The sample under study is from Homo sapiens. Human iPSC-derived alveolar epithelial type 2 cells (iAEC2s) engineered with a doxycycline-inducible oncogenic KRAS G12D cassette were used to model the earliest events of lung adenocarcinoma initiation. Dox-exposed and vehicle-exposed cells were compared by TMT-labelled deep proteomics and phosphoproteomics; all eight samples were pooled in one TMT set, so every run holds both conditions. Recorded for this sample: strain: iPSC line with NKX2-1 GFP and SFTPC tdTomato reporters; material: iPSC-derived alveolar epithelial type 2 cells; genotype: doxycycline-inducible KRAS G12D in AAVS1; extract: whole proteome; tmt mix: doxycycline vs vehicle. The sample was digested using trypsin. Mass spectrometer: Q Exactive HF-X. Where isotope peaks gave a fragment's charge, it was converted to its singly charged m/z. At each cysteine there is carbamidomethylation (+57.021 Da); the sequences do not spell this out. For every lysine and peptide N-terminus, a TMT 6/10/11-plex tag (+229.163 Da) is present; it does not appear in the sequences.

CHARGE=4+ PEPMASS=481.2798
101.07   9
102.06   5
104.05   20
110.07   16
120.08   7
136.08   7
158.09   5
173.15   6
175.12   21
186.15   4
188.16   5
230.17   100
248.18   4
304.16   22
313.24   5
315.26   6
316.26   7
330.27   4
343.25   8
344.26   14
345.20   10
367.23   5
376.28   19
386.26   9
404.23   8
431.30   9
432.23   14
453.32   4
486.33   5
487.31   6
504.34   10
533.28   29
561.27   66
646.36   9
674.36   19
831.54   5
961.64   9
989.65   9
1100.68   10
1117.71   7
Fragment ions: 101.07: Q immonium | 102.06: E immonium | 104.05: M immonium | 230.17: whole tag | 345.20: b1 | 376.28: y1 | 404.23: a2 | 431.30: y3 2+ | 432.23: b2 | 486.33: y2-H2O | 487.31: y2-NH3 | 504.34: y2 | 533.28: a3 | 561.27: b3 | 646.36: a4 | 674.36: b4 | 989.65: y4 | 1100.68: y5-NH3 | 1117.71: y5
Interpretation: DSEIMQQKQK 0.99
Mods: only the fixed ones; Error: -0.5 ppm; Explained intensity: 68%; Bond coverage: 9 of 9; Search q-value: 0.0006; From protein: Small EDRK-rich factor 2 (SERF2, P84101); Position in protein: 40-49; Organism: Homo sapiens; Stretches of unproven order: none